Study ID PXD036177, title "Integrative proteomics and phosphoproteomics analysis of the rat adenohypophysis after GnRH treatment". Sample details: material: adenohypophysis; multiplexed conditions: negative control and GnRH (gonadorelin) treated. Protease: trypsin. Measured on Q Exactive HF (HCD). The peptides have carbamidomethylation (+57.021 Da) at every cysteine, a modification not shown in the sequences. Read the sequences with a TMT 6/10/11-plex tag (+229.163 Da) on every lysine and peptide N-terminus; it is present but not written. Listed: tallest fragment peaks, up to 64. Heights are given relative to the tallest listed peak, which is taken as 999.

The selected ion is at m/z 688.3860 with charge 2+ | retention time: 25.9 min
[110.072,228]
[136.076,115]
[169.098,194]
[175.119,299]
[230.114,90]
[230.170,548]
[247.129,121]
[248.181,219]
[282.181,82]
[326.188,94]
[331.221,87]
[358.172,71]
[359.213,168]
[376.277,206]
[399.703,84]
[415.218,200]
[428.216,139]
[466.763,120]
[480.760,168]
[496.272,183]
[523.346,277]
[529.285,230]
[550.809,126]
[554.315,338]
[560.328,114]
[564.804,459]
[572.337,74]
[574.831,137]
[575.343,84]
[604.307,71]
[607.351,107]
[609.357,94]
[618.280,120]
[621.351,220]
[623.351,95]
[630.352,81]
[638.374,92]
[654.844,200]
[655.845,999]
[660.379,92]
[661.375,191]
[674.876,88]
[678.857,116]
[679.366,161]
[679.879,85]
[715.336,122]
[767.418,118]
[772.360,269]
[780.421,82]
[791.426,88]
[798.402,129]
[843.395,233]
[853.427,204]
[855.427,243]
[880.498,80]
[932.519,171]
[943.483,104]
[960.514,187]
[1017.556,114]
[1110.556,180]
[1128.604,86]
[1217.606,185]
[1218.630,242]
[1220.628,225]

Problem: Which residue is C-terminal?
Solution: K, that is, lysine.

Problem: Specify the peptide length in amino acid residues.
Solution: 7 residues.

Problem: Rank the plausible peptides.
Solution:
#1 EHIEDFK, almost certain

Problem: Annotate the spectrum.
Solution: 376.277: y1+; 523.346: y2+; 638.374: y3+; 767.418: y4+; 880.498: y5+; 1017.556: y6+; 359.213: b1+; 496.272: b2+; 609.357: b3+; 853.427: b5+; 621.351: y3-NH3+; 331.221: a1+; 679.879: prec-NH3++; 110.072: immonium H; 230.170: whole tag